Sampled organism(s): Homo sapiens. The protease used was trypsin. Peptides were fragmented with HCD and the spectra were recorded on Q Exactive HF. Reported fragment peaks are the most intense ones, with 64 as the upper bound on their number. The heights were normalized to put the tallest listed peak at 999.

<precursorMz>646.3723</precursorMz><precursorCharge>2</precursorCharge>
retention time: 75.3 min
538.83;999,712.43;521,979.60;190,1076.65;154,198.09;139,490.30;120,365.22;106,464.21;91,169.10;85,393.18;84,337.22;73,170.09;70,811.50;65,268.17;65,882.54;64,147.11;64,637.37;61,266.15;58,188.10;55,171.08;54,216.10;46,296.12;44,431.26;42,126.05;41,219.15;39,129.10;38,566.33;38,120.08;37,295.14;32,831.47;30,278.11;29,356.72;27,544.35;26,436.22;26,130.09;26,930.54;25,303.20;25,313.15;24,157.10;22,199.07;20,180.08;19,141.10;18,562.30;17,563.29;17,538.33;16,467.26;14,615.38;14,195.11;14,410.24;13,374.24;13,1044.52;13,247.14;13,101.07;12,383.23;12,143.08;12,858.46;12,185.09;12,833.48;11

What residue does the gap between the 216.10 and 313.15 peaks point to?
Measured gap 97.05 versus residue mass 97.05: a match to proline (P).

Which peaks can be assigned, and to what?
a(1) (101.07), y(1)-18 (129.10), y(1)-17 (130.09), int. PA-28 (141.10), y(1) (147.11), int. GV (157.10), int. PA (169.10), int. SP (185.09), a(2) (188.10), int. PP (195.11), b(2)-18 (198.09), b(2)-17 (199.07), b(2) (216.10), int. PPA (266.15), int. PAV (268.17), b(3)-18 (295.14), b(3)-17 (296.12), y(3) (303.20), b(3) (313.15), y(8)^2 (356.72), int. PPAV (365.22), y(4) (374.24), b(4)-17 (393.18), int. PALGA (410.24), y(5) (431.26), b(5)-17 (464.21), int. PALGAG (467.26), y(11)^2 (490.30), y(12)^2 (538.83), y(6) (544.35), b(6)-18 (562.30), b(6)-17 (563.29), y(7) (615.38), precursor-18^2 (637.37), y(8) (712.43), y(9) (811.50), y(10) (882.54), y(11) (979.60), y(12) (1076.65)

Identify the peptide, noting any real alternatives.
QSPPAVPALGAGVK
Posterior probability: 0.99

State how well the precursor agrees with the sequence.
That is an error of +0.4 ppm, since the calculated m/z is 646.3721.

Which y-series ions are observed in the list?
y1, y3, y4, y5, y6, y7, y8, y9, y10, y11 and y12.

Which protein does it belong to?
Tumor protein p73 (TP73, O15350), residues 332 to 345.

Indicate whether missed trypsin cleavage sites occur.
Zero.